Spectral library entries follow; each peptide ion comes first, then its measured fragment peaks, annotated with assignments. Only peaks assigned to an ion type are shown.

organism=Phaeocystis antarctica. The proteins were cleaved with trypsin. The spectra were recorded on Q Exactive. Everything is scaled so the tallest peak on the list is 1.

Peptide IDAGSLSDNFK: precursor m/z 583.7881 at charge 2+
86.0968 ... 1.000 = Imm-L/I
201.1227 ... 0.225 = a2
229.1174 ... 0.220 = b2
120.0806 ... 0.210 = Imm-F
129.1020 ... 0.183 = y1-H2O
84.0812 ... 0.126 = Imm-K-NH3
147.1125 ... 0.103 = y1
938.4533 ... 0.091 = y9
610.2811 ... 0.088 = y5
867.4168 ... 0.070 = y8
130.0860 ... 0.060 = y1-NH3
1053.4801 ... 0.057 = y10
101.0712 ... 0.056 = int(AG-CO)
244.0923 ... 0.053 = int(DAG)
723.3661 ... 0.052 = y6
129.0655 ... 0.048 = int(AG)
408.2240 ... 0.048 = y3
159.0761 ... 0.047 = int(DA-CO)
187.0706 ... 0.044 = int(DA)
87.0556 ... 0.038 = Imm-N
P(correct): 99%